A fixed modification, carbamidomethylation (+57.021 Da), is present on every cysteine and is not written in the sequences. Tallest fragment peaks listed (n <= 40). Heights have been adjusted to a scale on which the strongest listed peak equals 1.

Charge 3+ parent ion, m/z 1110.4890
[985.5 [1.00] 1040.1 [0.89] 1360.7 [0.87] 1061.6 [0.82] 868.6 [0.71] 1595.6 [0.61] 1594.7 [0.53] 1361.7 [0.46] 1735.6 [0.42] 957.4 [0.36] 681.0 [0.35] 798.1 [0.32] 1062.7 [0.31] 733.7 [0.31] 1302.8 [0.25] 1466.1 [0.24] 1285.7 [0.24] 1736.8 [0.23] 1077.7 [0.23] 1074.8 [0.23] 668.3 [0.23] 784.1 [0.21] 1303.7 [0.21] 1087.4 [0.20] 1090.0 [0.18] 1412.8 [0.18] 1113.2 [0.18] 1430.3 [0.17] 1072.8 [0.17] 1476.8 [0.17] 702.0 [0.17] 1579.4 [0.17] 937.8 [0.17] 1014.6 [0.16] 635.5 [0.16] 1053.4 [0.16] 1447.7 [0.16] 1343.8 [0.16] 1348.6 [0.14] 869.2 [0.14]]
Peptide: unknown

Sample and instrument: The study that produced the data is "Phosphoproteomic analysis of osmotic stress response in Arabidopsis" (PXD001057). The biological material was derived from Arabidopsis thaliana. Recorded for this sample: strain: Columbia-0; genotype: wild type; time: 10 d growth, 5 min treatment; medium: modified Murashige and Skoog liquid medium with 1% sucrose; extract: soluble fraction, phosphopeptides enriched by TiO2; fraction: SCX fraction 8. Acquisition instrument: LTQ Orbitrap. MS2 resolution: low (0.5 m/z tolerance).